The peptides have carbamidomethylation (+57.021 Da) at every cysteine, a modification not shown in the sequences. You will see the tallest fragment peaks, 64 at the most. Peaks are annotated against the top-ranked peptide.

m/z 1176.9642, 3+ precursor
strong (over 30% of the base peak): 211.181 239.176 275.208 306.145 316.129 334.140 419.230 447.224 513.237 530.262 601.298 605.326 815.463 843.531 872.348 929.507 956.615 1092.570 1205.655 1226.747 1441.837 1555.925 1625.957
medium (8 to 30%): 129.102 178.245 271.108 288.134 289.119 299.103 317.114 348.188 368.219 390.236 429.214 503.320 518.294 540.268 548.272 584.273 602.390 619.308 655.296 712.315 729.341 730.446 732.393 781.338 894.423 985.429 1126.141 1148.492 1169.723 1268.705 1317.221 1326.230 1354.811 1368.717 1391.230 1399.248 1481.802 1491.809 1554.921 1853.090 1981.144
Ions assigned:
y2	275.208
y3	390.236
y4	503.320
y5	602.390
y6	730.446
y7	843.531
y8	956.615
y10	1169.723
y11	1226.747
y12	1354.811
y13	1441.837
y14	1554.921
y15	1625.957
y17	1853.090
y18	1981.144
y21++	1126.141
y24++	1268.705
y26++	1399.248
b2	334.140
b3	447.224
b4	548.272
b5	619.308
b6	732.393
y1-H2O	129.102
y25-NH3++	1317.221
b2-H2O	316.129
b2-NH3	317.114
b3-H2O	429.214
b4-H2O	530.262
b5-H2O	601.298
a2	306.145
a3	419.230
y14 13C	1555.925
Candidates:
- [+42.0106]-QYITAIM[+15.9949]NGEVNGVQNLALSQGNVILQVLDKK: leaning

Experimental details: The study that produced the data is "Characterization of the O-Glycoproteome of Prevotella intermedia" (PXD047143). Sample: Prevotella intermedia ATCC 25611 = DSM 20706. Digestion was done with trypsin. MS instrument: Orbitrap Fusion Lumos.